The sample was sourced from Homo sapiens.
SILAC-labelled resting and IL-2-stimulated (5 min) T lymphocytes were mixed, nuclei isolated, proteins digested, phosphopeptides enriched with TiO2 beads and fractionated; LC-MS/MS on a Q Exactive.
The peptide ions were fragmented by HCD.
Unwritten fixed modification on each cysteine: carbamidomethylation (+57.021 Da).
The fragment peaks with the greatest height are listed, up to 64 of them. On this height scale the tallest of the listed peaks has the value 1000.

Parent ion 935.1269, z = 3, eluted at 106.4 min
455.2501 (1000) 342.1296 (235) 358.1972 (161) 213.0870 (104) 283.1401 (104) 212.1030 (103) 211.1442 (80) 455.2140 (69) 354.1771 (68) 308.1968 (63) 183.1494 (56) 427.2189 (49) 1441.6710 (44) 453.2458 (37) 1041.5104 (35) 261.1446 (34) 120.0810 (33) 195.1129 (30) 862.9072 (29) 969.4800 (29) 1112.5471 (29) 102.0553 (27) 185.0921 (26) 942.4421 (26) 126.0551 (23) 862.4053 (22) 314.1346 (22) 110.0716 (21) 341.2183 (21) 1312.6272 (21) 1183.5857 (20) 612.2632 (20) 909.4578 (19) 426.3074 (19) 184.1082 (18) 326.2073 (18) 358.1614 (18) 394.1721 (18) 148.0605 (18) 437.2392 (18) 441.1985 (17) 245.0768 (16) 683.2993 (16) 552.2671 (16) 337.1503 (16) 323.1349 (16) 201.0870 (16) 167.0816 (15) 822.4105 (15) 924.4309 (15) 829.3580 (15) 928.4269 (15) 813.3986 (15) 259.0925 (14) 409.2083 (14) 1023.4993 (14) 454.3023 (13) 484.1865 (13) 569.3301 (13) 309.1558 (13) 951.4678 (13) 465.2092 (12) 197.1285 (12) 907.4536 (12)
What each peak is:
- 102.0553: immonium E
- 148.0605: y1
- 183.1494: IP-28 internal
- 184.1082: PN-28 internal
- 185.0921: PD-28 internal
- 195.1129: PP internal
- 197.1285: VP internal
- 201.0870: AE internal
- 211.1442: IP internal
- 212.1030: PN internal
- 213.0870: PD internal
- 245.0768: DE internal
- 259.0925: EE internal
- 261.1446: y2
- 283.1401: PNA internal
- 308.1968: IPP internal
- 341.2183: b4
- 342.1296: PDE internal
- 354.1771: PNAA internal
- 358.1614: IDE internal
- 358.1972: y3
- 426.3074: a5
- 437.2392: y4-18
- 441.1985: VPDE internal
- 453.2458: PNAAV internal
- 454.3023: b5
- 455.2140: PDEI internal
- 455.2501: y4
- 552.2671: PDEIP internal
- 569.3301: b6
- 813.3986: b8
- 909.4578: y8
- 924.4309: b9-18
- 942.4421: b9
- 1023.4993: b10-18
- 1041.5104: b10
- 1112.5471: b11
- 1183.5857: b12
- 1312.6272: b13
- 1441.6710: b14
Best hit: LGLGIDEDEVAAEEPNAAVPDEIPPLE isolated at M+1
Match probability: 0.90
Modifications: none; Elemental formula: C122H192N28O47; Share of listed intensity explained: 85%; Bond coverage: 15 of 26; Protein: Heat shock protein HSP 90-beta (HSP90AB1, P08238); Residues: 686-712; Taxon: Homo sapiens; Stretches of unproven order: L1-G4, E7-D8, P15-V19, P20-I23